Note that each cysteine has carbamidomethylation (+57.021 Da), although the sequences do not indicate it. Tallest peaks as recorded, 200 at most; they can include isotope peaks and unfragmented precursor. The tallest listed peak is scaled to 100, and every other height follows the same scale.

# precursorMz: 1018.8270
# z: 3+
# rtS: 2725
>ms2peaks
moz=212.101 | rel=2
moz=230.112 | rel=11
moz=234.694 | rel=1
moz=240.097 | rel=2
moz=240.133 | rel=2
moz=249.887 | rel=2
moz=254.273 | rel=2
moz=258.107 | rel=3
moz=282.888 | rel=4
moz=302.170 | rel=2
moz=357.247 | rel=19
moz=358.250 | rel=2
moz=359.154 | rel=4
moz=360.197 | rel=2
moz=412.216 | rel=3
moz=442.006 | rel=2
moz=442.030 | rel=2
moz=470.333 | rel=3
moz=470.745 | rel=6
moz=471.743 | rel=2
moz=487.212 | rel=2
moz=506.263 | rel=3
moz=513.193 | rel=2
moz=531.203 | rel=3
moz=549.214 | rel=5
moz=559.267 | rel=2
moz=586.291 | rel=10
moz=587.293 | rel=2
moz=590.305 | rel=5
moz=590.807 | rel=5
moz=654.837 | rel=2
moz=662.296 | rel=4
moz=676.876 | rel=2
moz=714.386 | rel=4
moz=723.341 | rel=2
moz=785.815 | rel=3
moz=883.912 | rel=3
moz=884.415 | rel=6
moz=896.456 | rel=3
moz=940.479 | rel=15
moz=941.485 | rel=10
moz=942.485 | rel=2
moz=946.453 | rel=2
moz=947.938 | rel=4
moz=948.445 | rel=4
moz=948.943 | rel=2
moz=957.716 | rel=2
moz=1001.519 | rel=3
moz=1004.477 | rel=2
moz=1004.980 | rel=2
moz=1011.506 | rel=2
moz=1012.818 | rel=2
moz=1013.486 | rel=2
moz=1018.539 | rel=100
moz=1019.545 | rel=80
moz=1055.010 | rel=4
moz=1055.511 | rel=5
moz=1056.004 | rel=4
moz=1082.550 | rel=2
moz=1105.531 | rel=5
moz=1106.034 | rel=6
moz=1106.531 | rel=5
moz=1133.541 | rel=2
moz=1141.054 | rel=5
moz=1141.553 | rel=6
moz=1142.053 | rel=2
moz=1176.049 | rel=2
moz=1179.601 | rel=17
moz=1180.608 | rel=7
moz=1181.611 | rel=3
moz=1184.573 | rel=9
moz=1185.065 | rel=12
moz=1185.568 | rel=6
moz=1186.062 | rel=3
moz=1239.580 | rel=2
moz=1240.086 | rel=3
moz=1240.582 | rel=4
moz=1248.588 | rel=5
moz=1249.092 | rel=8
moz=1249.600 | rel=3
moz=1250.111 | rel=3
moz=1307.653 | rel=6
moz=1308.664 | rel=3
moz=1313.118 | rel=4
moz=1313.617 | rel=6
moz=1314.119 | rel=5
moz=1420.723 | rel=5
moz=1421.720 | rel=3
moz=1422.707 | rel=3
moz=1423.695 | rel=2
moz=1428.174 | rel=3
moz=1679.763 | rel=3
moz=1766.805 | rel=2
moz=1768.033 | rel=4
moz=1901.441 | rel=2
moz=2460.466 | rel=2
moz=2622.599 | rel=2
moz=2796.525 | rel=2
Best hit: TVTQEQSATTLQSGAEDGAPAAPEKPEGQR
ID confidence: 99%
Alternative assignments: nothing close
Modified residues: none
Calculated mass: 3053.4538 Da
Cleavages seen: 19 of 29
Species: Sparus aurata
Measured neutral mass: 3053.459 Da
Residues whose order the peaks leave open: T1-T3, G14-D17, G18-A19, P23-E24, P26-E27, G28-R30
Matched peaks: 1179.60 is y11, 940.48 is y8, 1185.07 is y24++ isotope, 230.11 is int. TQ, 586.29 is y5, 941.49 is y8 isotope, 1184.57 is y24++, 1249.09 is y25++ isotope, 1180.61 is y11 isotope, 1185.57 is y24++ 2nd isotope, 1313.62 is y26++ isotope, 1106.03 is y22++ isotope, 1141.55 is y23++ isotope, 884.42 is y18++ isotope, 1307.65 is y13, 470.75 is y8++, 1314.12 is y26++ 2nd isotope, 1248.59 is y25++, 590.31 is y11++, 1141.05 is y23++, 1055.51 is y21++ isotope, 1106.53 is y22++ 2nd isotope, 1105.53 is y22++, 590.81 is y11++ isotope, 1240.58 is y25-NH3++ isotope, 1055.01 is y21++, 1313.12 is y26++, 948.45 is y19++ isotope, 714.39 is y6, 359.15 is int. TQE, 947.94 is y19++, 1056.00 is y21++ 2nd isotope, 1240.09 is y25-NH3++, 1181.61 is y11 2nd isotope, 1308.66 is y13 isotope, 258.11 is int. QE, 1249.60 is y25++ 2nd isotope, 883.91 is y18++, 1186.06 is y24++ 3rd isotope, 1679.76 is y17, 506.26 is y9++, 1250.11 is y25++ 3rd isotope, 412.22 is b4-H2O, 360.20 is y3, 1766.81 is y18, 1004.48 is y20++, 1011.51 is y9, 587.29 is y5 isotope, 1142.05 is y23++ 2nd isotope, 946.45 is b9, 1012.82 is parent-H2O+++, 948.94 is y19++ 2nd isotope, 1004.98 is y20++ isotope, 942.49 is y8 2nd isotope, 1176.05 is y24-NH3++, 559.27 is b5, 212.10 is int. TQ-H2O, 240.10 is int. QE-H2O, 1239.58 is y25-H2O++, 302.17 is b3, 487.21 is int. TQEQ, 1082.55 is y10, 240.13 is int. APA

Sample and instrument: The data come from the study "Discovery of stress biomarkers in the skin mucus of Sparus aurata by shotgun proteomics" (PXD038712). Material from Sparus aurata was analysed. Sample details: material: skin mucus; treatment: hypoxia. Proteolysis: trypsin. The mass spectrometer used for acquisition was Q Exactive.